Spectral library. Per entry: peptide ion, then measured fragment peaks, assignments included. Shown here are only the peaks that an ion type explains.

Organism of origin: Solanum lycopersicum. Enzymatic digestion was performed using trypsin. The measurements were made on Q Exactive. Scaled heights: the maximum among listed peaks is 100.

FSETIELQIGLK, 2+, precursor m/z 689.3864
120.081,100 Imm-F;129.103,20 y1-H2O;130.086,10 y1-NH3;147.113,24 y1;171.113,3 internal-IG
187.144,4 internal-TI-CO;207.112,22 a2;215.140,11 internal-TI;217.097,13 b2-H2O;235.107,18 b2
243.134,11 internal-IE;300.119,5 internal-SET-H2O;317.219,17 y3;318.131,4 internal-SET;346.139,10 b3-H2O
430.303,17 y4;447.186,11 b4-H2O;465.199,3 b4;558.363,5 y5;671.448,18 y6
800.489,60 y7;913.580,28 y8;1014.620,18 y9;1143.661,10 y10;1230.686,6 y11
Conf.: confident

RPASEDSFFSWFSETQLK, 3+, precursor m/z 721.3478
120.081,100 Imm-F;129.102,7 y1-H2O;130.086,3 y1-NH3;147.113,8 y1;159.092,56 Imm-W
217.081,2 internal-SE;230.113,4 internal-TQ;235.108,4 internal-SF;246.124,7 internal-SW-CO;254.161,4 b2
260.197,9 y2;274.120,8 internal-SW;370.246,3 y3-H2O;388.257,3 y3;489.305,10 y4
618.345,8 y5;628.301,2 y10-NH3 2+;656.298,13 b6;705.379,34 y6;725.321,10 b7-H2O
743.332,18 b7;852.444,31 y7;862.403,17 a8;890.401,36 b8;1009.469,8 a9
1037.470,10 b9;1096.502,2 a10;1097.509,3 a10 isotope;1106.495,23 b10-H2O;1108.522,3 y9-NH3
1124.504,16 b10;1310.590,3 b11;1311.593,3 b11 isotope
Conf.: confident

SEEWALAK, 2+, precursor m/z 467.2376
129.103,18 y1-H2O;130.086,11 y1-NH3;147.113,24 y1;157.134,4 internal-AL-CO;159.092,18 Imm-W
185.129,5 internal-AL;189.087,100 a2;199.071,4 b2-H2O;200.139,6 y2-H2O;201.123,3 y2-NH3
217.082,48 b2;218.150,39 y2;230.129,3 internal-WA-CO;231.098,1 internal-EE-CO;241.082,3 internal-EE-H2O
256.165,2 internal-ALA;258.124,13 internal-WA;259.093,2 internal-EE;286.166,2 y5-NH3 2+;288.135,5 internal-EW-CO
298.119,12 internal-EW-H2O;316.129,12 internal-EW;328.115,3 b3-H2O;331.234,24 y3;346.125,6 b3
369.156,19 internal-EWA-H2O;371.207,9 internal-WAL;387.167,26 internal-EWA;402.272,27 y4;500.248,4 internal-EWAL
588.351,25 y5;699.382,8 y6-H2O;717.394,29 y6;828.421,5 y7-H2O;846.438,3 y7
Conf.: confident